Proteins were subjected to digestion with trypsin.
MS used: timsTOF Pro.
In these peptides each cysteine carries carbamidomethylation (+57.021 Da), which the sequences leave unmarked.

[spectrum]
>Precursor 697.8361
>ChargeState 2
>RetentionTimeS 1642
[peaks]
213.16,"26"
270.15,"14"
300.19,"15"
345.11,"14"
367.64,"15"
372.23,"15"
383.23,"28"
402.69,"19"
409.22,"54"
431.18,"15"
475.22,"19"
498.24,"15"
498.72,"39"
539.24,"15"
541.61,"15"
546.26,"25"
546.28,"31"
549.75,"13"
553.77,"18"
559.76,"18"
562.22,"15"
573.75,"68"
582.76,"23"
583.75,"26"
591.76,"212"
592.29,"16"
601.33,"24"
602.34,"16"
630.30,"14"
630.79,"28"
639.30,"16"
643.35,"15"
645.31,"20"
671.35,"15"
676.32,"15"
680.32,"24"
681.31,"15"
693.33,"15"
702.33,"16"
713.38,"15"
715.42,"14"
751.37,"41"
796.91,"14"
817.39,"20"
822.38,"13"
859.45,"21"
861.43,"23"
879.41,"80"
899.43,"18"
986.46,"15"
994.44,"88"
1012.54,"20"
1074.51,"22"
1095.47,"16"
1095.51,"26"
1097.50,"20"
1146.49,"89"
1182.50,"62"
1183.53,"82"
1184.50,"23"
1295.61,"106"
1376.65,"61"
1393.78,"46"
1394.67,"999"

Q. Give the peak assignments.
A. 213.16 -> b2, 300.19 -> b3, 383.23 -> b4-18, 402.69 -> y6-18^2, 409.22 -> y3, 539.24 -> y9-18^2, 546.28 -> y4, 582.76 -> y10-18^2, 591.76 -> y10^2, 639.30 -> y11-18^2, 676.32 -> y5-17, 702.33 -> b7, 822.38 -> y6, 879.41 -> y7, 986.46 -> b9, 994.44 -> y8, 1095.47 -> y9, 1182.50 -> y10, 1295.61 -> y11, 1394.67 -> parent

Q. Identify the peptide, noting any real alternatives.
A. VLSTN[+0.9840]GEFHSFR (confidence 0.99)

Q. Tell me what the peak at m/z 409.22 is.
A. That peak, m/z 409.22, is y3: the last 3 residues (SFR), charge 1+.